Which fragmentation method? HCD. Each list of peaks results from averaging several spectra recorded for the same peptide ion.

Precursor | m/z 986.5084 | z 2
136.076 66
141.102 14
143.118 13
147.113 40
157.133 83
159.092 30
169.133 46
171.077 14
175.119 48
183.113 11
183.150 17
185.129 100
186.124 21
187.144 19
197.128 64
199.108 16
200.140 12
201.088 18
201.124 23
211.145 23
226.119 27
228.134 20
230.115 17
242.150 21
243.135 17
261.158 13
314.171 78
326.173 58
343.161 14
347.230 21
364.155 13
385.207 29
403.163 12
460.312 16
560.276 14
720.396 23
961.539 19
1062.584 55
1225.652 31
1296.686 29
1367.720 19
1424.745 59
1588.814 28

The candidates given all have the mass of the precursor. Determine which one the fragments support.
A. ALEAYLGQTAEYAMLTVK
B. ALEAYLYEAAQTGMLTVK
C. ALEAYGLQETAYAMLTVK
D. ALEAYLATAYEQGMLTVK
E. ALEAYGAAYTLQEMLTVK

Option E. Ion types: b and y; matched: 7 for A, 7 for B, 8 for C, 7 for D and 13 for E.

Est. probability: 99%
What each peak is:
| m/z | ion |
|---|---|
| 136.076 | imm. Y |
| 147.113 | y_1 |
| 157.133 | a_2 |
| 183.113 | int TV-H2O |
| 185.129 | b_2 |
| 201.088 | int EA |
| 201.124 | int TV |
| 242.150 | int LQ |
| 243.135 | int LE |
| 314.171 | b_3 |
| 347.230 | y_3 |
| 364.155 | int EAY |
| 385.207 | b_4 |
| 460.312 | y_4 |
| 720.396 | y_6 |
| 961.539 | y_8 |
| 1062.584 | y_9 |
| 1225.652 | y_10 |
| 1296.686 | y_11 |
| 1367.720 | y_12 |
| 1424.745 | y_13 |